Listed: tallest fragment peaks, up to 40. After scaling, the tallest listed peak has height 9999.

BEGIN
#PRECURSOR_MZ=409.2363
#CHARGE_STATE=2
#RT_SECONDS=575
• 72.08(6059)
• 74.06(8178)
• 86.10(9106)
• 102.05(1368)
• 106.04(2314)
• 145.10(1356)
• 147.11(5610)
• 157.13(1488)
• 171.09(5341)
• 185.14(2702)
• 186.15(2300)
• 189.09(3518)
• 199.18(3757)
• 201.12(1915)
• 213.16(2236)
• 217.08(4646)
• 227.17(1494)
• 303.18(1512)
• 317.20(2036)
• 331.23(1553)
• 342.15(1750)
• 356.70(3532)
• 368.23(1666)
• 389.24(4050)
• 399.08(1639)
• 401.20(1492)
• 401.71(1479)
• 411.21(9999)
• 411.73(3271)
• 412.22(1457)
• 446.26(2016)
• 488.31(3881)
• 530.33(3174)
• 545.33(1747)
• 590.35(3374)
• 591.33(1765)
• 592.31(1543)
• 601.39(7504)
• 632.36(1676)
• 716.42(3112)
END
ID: TDIVIEK (0.99)
Formula: C36H64N8O13 | Calculated monoisotopic mass: 816.4593 Da | Mass error: -1.5 ppm | Bond coverage: 5 of 6 | Species: Methylotuvimicrobium alcaliphilum | Observed mass: 816.458 Da | Stretches of unproven order: I5-E6
Fragment ions:
imm(L/I): 86.10
a1: 74.06
y5: 601.39
imm(V): 72.08
y1: 147.11
b2: 217.08
y3: 389.24
y4: 488.31
a2: 189.09
y6: 716.42
internal IV: 213.16
imm(E): 102.05

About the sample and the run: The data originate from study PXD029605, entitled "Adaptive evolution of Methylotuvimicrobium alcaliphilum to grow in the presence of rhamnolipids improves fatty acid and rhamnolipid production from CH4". This sample is of Methylotuvimicrobium alcaliphilum 20Z origin. Batch cultures in 10 ml Pi medium (3% NaCl) under methane:air at 30°C; cells harvested at 24 and 48 h, stored at −80°C; whole-proteome digestion and LC-MS/MS per published protocol; label-free NSAF quantification. Sample details: material: cells; medium: Pi medium with methane. Protein cleavage by trypsin. Mass spectrometer used: 6550 iFunnel Q-TOF LC/MS.